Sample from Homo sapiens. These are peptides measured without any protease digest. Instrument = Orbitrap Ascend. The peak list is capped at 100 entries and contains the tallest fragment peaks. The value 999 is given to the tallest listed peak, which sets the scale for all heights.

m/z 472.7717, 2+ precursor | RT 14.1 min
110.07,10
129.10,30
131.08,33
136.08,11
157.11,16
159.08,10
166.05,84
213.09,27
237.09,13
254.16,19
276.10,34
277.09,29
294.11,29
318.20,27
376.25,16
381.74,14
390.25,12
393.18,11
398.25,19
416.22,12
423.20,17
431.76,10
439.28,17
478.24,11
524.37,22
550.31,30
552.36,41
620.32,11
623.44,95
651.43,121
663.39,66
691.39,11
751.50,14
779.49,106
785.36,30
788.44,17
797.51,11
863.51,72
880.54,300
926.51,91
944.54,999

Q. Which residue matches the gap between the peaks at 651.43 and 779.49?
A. Peak-to-peak difference 128.06; matches glutamine (Q), residue mass 128.06.

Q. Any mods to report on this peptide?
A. Yes, the peptide has oxidation on M8.

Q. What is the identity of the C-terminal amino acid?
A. The residue is methionine (M).

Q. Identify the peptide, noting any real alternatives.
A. RPGKIVQM[Oxidation]
Match confidence: 0.99
Other possibilities: none found

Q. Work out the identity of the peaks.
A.
y1	166.05
y2	294.11
y3	393.18
y6	691.39
y7	788.44
b2	254.16
b4	439.28
b5	552.36
b6	651.43
b7	779.49
b7²⁺	390.25
y2-H2O	276.10
y2-NH3	277.09
b7-NH3²⁺	381.74
a5	524.37
a6	623.44
a7	751.50
p	944.54

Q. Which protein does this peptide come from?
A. Serine/threonine-protein phosphatase PP1-beta catalytic subunit (PPP1CB, P62140), residues 22 to 29.

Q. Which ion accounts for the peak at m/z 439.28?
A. At m/z 439.28: b4, corresponding to the first 4 residues (RPGK), charge 1+.